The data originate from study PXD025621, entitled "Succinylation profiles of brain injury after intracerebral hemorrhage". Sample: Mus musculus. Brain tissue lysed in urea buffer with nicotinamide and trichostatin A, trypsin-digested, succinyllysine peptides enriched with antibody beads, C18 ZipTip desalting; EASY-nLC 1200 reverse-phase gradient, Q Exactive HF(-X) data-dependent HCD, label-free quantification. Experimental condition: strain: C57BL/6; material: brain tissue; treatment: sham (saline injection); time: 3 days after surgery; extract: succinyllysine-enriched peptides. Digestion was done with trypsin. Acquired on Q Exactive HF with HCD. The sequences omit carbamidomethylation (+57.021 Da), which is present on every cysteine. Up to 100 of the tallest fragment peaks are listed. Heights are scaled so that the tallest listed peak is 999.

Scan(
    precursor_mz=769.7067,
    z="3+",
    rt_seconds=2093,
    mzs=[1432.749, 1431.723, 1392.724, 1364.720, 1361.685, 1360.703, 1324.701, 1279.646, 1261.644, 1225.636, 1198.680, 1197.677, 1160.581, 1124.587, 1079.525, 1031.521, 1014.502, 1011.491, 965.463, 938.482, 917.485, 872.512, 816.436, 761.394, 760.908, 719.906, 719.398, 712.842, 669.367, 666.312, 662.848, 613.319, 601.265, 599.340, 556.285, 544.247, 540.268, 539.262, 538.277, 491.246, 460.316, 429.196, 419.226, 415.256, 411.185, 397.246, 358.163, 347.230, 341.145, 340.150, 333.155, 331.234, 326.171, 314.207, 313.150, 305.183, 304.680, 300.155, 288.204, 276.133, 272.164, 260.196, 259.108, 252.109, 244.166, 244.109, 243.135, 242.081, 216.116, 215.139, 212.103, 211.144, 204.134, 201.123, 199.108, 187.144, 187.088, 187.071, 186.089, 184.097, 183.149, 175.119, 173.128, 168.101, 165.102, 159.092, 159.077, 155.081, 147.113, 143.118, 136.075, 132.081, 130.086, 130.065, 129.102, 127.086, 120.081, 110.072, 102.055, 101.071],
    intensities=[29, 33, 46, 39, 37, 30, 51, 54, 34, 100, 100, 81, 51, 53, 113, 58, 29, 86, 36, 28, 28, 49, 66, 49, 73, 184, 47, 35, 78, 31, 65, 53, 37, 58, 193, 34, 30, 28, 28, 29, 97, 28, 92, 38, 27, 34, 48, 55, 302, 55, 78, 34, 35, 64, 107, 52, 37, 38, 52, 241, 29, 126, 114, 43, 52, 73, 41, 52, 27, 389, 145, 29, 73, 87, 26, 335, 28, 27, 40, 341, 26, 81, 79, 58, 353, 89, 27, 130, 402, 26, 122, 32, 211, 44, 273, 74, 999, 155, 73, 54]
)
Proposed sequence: FQGWEK[+100.0160]ASLENTFIHNTGK [very strong, 99%]
Chemical formula: C104H151N27O33 | Precursor mass error: +0.7 ppm | Bonds covered: 14 of 18 | From protein: Receptor-type tyrosine-protein phosphatase zeta (Ptprz1, B9EKR1) | Protein's organism: Mus musculus | Observed mass: 2306.098 Da
Peak identities:
101.07,imm(Q)
102.06,imm(E)
110.07,imm(H)
120.08,imm(F)
129.10,y1-18
130.09,y1-17
147.11,y1
159.09,imm(W)
204.13,y2
259.11,b2-17
276.13,b2
305.18,y3
333.16,b3
411.19,internal EK[+100.0160]A-18
419.23,y4
429.20,internal EK[+100.0160]A
538.28,y5-18
539.26,y5-17
556.29,y5
601.27,internal GWEK[+100.0160]
669.37,y6
816.44,y7
917.49,y8
1014.50,y9-17
1031.52,y9
1160.58,y10
1360.70,y12
1431.72,y13